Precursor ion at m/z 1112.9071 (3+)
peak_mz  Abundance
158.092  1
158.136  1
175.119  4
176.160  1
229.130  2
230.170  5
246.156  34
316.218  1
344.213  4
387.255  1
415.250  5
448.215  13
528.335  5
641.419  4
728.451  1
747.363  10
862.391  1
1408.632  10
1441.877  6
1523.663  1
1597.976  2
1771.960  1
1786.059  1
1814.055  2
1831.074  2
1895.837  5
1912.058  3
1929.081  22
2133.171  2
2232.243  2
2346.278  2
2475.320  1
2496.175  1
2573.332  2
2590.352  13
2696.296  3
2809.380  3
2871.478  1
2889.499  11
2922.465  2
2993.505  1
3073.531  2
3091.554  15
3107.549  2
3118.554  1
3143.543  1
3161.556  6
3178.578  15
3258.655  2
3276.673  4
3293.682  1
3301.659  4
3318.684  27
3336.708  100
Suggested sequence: [TMT6plex]-NALLSLAK[TMT6plex]GDRSEDFGVNEDLADSDAR (confident)
Mods: a TMT 6/10/11-plex tag on the N-terminus and a TMT 6/10/11-plex tag on K8 | Elemental formula: C135[13C]8H232N38[15N]2O51 | Calculated mass: 3335.6999 Da | Share of listed intensity explained: 81% | Cleavages seen: 18 of 26 | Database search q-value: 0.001 | Protein: Annexin A1 (ANXA1, P04083) | Measured neutral mass: 3335.699 Da | Residues the ladder does not order: A7-D10, S12-E13, F15-G16, L21-D23, S24-D25
Labelled peaks: 158.092 y1-NH3, 175.119 y1, 229.130 y2-NH3, 230.170 tag ion, 246.156 y2, 316.218 a1, 344.213 b1, 387.255 a2, 415.250 b2, 448.215 y4, 528.335 b3, 641.419 b4, 728.451 b5, 747.363 y7, 862.391 y8, 1408.632 y13, 1441.877 b10, 1523.663 y14, 1597.976 b11, 1786.059 a13, 1814.055 b13, 1895.837 y17, 1912.058 b14-NH3, 1929.081 b14, 2133.171 b16, 2232.243 b17, 2346.278 b18, 2475.320 b19, 2496.175 y21, 2573.332 b20-NH3, 2590.352 b20, 2696.296 y23, 2809.380 y24, 2871.478 b23-H2O, 2889.499 b23, 2922.465 y25, 2993.505 y26, 3073.531 b25-H2O, 3091.554 b25, 3336.708 precursor

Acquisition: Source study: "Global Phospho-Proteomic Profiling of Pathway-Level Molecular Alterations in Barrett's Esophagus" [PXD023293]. This sample is of Homo sapiens origin. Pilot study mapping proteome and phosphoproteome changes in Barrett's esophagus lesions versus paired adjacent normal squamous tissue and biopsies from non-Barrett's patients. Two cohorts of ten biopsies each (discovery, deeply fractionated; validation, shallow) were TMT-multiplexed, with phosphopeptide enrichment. Sample conditions: material: esophageal biopsy; multiplexed: Barrett's esophagus, paired adjacent normal and non-Barrett's control biopsies. Digestion was done with trypsin. Note that the instrument was Q Exactive HF-X. The peak lists were processed by MaxQuant, which moves fragments of known charge to their 1+ m/z.